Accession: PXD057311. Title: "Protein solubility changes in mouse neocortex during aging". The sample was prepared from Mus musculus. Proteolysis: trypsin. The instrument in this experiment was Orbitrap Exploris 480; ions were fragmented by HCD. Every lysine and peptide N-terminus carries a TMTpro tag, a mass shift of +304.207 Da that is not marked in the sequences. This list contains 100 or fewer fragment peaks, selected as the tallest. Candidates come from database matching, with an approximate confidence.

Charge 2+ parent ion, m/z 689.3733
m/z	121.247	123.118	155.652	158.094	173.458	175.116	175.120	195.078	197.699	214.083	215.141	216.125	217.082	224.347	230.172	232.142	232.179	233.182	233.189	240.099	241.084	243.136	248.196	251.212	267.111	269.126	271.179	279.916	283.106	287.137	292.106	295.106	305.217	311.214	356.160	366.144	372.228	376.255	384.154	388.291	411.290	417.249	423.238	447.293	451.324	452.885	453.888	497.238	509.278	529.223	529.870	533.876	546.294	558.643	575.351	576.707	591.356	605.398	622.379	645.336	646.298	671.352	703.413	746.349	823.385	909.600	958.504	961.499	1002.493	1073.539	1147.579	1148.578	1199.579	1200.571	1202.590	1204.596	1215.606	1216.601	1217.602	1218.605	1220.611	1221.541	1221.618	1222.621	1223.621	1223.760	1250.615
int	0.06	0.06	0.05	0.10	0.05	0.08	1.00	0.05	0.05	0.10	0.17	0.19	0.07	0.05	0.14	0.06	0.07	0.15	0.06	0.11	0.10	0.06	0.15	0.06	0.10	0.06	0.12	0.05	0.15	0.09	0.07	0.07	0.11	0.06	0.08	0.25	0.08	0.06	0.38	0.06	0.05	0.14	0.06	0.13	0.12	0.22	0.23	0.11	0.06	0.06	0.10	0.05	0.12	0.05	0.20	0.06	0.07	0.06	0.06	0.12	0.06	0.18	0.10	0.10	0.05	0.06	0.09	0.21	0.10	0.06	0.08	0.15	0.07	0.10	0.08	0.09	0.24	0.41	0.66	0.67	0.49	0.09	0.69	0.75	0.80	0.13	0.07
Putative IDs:
1. AAQQEELER - secure, 99%
Modified residues: only the fixed ones; Calculated monoisotopic mass: 1376.7220 Da; Mass error: +7.3 ppm; Intensity explained: 18%; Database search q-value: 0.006; Source protein: Helicase ARIP4 (Rad54l2, Q99NG0); Location: 127-135; Protein's organism: Mus musculus; Residues the ladder does not order: L7-E8
Peak annotations:
- 175.12: y1
- 961.50: b6
- 575.35: b3
- 417.25: y3
- 447.29: b2
- 546.29: y4
- 305.22: whole tag
- 158.09: y1-NH3
- 703.41: b4
- 1002.49: y8
- 287.14: y2-NH3
- 376.26: b1